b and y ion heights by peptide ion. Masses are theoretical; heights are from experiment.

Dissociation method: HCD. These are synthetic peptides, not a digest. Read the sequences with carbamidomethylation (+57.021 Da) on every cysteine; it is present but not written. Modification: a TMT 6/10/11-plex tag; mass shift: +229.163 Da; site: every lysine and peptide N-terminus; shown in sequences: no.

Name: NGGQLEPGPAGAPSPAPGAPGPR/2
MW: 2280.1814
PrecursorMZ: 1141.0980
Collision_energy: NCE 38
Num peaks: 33
175.119 20 y(1)
272.172 30 y(2)
329.193 10 y(3)
344.213 210 b(1)
401.235 100 b(2)
426.246 260 y(4)
458.256 180 b(3)
497.283 50 y(5)
554.305 20 y(6)
586.315 699 b(4)
650.344 10 y(15)++
651.357 250 y(7)
699.399 480 b(5)
722.394 30 y(8)
727.381 60 y(17)++
819.447 170 y(9)
828.441 999 b(6)
906.479 30 y(10)
925.494 50 b(7)
982.516 90 b(8)
1003.532 380 y(11)
1074.569 60 y(12)
1131.591 120 y(13)
1150.605 40 b(10)
1202.628 20 y(14)
1207.627 40 b(11)
1278.664 70 b(12)
1299.680 80 y(15)
1356.702 70 y(16)
1453.755 569 y(17)
1462.749 10 b(14)
1582.797 60 y(18)
1695.881 20 y(19)

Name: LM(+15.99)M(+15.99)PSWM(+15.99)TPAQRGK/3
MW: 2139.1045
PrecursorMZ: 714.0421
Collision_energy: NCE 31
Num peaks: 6
343.254 599 b(1)
433.297 200 y(2)
443.277 999 y(6)++
660.358 200 y(9)++
752.401 799 y(11)++
885.547 200 y(6)

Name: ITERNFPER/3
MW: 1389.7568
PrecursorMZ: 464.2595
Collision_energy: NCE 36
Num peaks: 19
175.119 999 y(1)
201.111 70 y(3)++
274.645 20 y(4)++
304.162 100 y(2)
343.254 230 b(1)
365.226 250 b(4)++
401.214 649 y(3)
409.717 230 y(6)++
422.248 410 b(5)++
444.302 200 b(2)
474.238 30 y(7)++
495.782 360 b(6)++
524.762 130 y(8)++
544.309 100 b(7)++
548.283 250 y(4)
573.345 240 b(3)
608.830 450 b(8)++
662.326 290 y(5)
729.446 20 b(4)

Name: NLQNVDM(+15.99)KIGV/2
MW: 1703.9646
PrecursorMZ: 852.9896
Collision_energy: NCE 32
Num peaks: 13
344.213 666 b(1)
457.297 555 b(2)
585.356 444 b(3)
645.450 222 y(4)
699.399 333 b(4)
709.397 555 b(8)++
765.939 777 b(9)++
792.485 444 y(5)
794.450 222 b(10)++
798.467 333 b(5)
907.512 222 y(6)
913.494 999 b(6)
1120.623 111 y(8)

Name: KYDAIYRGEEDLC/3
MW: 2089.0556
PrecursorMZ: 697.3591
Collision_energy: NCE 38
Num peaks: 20
179.048 869 y(1)
292.133 100 y(2)
294.218 120 b(1)++
375.749 50 b(2)++
433.263 999 b(3)++
468.781 160 b(4)++
525.323 210 b(5)++
587.428 40 b(1)
606.855 90 b(6)++
684.906 20 b(7)++
777.938 30 b(9)++
842.459 30 b(10)++
865.518 70 b(3)
899.972 170 b(11)++
936.555 20 b(4)
956.514 10 b(12)++
1041.431 20 y(8)
1049.640 10 b(5)
1154.515 10 y(9)
1225.552 80 y(10)

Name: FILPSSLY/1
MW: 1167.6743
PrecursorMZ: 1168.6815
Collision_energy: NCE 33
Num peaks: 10
295.165 10 y(2)
377.239 519 b(1)
490.323 939 b(2)
566.282 100 y(5)
603.407 999 b(3)
679.366 40 y(6)
700.460 20 b(4)
787.492 70 b(5)
874.524 130 b(6)
987.608 60 b(7)

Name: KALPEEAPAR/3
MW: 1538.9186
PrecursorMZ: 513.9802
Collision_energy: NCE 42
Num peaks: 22
175.119 519 y(1)
246.156 20 y(2)
294.218 470 b(1)++
329.736 999 b(2)++
343.209 160 y(3)
385.196 60 y(7)++
386.278 679 b(3)++
414.246 410 y(4)
434.805 20 b(4)++
499.326 280 b(5)++
543.289 170 y(5)
563.847 390 b(6)++
587.428 90 b(1)
599.366 140 b(7)++
658.465 60 b(2)
672.331 70 y(6)
683.411 20 b(9)++
769.384 350 y(7)
771.549 50 b(3)
882.468 40 y(8)
953.505 60 y(9)
1126.687 10 b(6)

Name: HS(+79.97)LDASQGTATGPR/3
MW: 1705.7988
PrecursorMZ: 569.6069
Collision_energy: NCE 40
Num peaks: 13
175.119 999 y(1)
272.172 120 y(2)
324.159 70 b(3)++
329.193 180 y(3)
367.229 280 b(1)
381.673 490 b(4)++
430.241 170 y(4)
501.278 170 y(5)
602.326 150 y(6)
659.347 490 y(7)
787.406 110 y(8)
874.438 100 y(9)
945.475 60 y(10)

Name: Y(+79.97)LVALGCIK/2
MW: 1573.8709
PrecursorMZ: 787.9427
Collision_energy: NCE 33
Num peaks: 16
376.276 949 y(1)
473.200 599 b(1)
489.360 280 y(2)
586.284 509 b(2)
649.390 230 y(3)
685.352 799 b(3)
706.412 999 y(4)
756.389 839 b(4)
819.496 519 y(5)
869.474 559 b(5)
890.533 729 y(6)
926.495 140 b(6)
989.602 240 y(7)
1086.526 130 b(7)
1102.686 220 y(8)
1199.610 140 b(8)

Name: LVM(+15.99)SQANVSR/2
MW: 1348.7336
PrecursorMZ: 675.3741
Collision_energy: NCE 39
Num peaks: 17
175.119 559 y(1)
262.151 100 y(2)
343.254 999 b(1)
361.219 50 y(3)
442.323 539 b(2)
475.262 60 y(4)
546.299 90 y(5)
589.358 100 b(3)
674.358 270 y(6)
676.390 40 b(4)
761.390 280 y(7)
804.449 50 b(5)
875.486 50 b(6)
908.425 50 y(8)
989.529 100 b(7)
1007.494 70 y(9)
1088.597 40 b(8)

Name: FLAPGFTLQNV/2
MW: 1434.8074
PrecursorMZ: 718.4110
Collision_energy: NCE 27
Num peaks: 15
118.086 30 y(1)
232.129 340 y(2)
360.188 230 y(3)
377.239 40 b(1)
473.272 470 y(4)
490.323 130 b(2)
561.360 999 b(3)
574.320 30 y(5)
658.413 10 b(4)
715.434 150 b(5)
862.502 410 b(6)
875.462 120 y(8)
963.550 539 b(7)
1076.634 380 b(8)
1204.693 210 b(9)

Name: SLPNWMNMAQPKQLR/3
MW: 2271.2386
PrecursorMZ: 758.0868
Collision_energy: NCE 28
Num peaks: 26
175.119 649 y(1)
288.203 60 y(2)
317.202 669 b(1)
430.286 999 b(2)
435.790 300 y(5)++
499.819 140 y(6)++
535.338 110 y(7)++
600.858 100 y(8)++
641.382 969 b(4)
657.879 240 y(9)++
816.439 140 y(11)++
827.461 589 b(5)
870.572 719 y(5)
873.461 130 y(12)++
921.987 979 y(13)++
958.502 190 b(6)
978.529 270 y(14)++
998.631 270 y(6)
1049.571 440 b(14)++
1069.668 450 y(7)
1072.545 340 b(7)
1200.708 170 y(8)
1203.585 110 b(8)
1274.622 190 b(9)
1314.751 350 y(9)
1445.792 160 y(10)

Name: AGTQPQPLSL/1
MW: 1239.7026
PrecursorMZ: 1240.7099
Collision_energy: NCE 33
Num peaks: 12
219.134 20 y(2)
301.207 100 b(1)
358.229 60 b(2)
429.271 320 y(4)
459.276 280 b(3)
587.335 999 b(4)
654.382 150 y(6)
684.388 70 b(5)
812.446 679 b(6)
909.499 30 b(7)
1022.583 140 b(8)
1109.615 90 b(9)